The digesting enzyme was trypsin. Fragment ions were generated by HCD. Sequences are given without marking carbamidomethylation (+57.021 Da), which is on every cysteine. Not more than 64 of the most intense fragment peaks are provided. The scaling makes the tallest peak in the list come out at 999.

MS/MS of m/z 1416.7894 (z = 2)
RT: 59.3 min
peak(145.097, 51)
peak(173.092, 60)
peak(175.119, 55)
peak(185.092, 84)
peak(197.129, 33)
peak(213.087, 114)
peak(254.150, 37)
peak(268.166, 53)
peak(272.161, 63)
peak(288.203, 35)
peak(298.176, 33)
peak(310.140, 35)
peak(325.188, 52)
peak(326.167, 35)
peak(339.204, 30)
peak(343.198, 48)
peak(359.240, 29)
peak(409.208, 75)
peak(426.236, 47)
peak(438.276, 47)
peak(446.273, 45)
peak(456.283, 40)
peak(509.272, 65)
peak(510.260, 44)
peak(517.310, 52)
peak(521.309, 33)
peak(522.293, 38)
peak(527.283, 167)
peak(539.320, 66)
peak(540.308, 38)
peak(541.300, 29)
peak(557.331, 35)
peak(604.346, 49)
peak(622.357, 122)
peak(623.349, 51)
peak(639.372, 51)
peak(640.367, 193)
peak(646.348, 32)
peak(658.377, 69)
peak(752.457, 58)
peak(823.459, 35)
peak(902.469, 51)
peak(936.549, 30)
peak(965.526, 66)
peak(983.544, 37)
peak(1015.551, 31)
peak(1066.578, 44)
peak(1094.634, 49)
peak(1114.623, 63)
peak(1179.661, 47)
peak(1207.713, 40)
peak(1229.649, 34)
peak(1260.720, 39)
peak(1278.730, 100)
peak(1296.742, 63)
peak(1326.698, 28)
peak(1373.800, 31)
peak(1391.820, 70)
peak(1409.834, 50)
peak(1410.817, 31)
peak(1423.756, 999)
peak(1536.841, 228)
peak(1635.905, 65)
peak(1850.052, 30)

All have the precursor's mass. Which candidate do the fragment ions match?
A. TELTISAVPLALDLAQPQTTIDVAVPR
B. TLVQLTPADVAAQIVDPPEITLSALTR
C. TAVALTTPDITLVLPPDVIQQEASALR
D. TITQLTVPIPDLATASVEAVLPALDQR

C

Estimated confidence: 99%
Ions assigned: {"145.097": "a2", "173.092": "b2", "175.119": "y1", "185.092": "int(PD-CO)", "213.087": "int(PD)", "254.150": "b3-H2O", "272.161": "b3", "288.203": "y2", "310.140": "int(PPD)", "325.188": "b4-H2O", "343.198": "b4", "359.240": "y3", "409.208": "int(PPDV)", "438.276": "b5-H2O", "446.273": "y4", "456.283": "b5", "517.310": "y5", "522.293": "int(PPDVI)", "539.320": "b6-H2O", "557.331": "b6", "639.372": "int(PDITLV)", "640.367": "b7-H2O", "646.348": "y6", "658.377": "b7", "902.469": "y8", "965.526": "b10-H2O", "983.544": "b10", "1015.551": "y9", "1066.578": "b11-H2O", "1114.623": "y10", "1179.661": "b12-H2O", "1229.649": "y11", "1278.730": "b13-H2O", "1296.742": "b13", "1326.698": "y12", "1391.820": "b14-H2O", "1409.834": "b14", "1423.756": "y13", "1536.841": "y14", "1635.905": "y15", "1850.052": "y17"}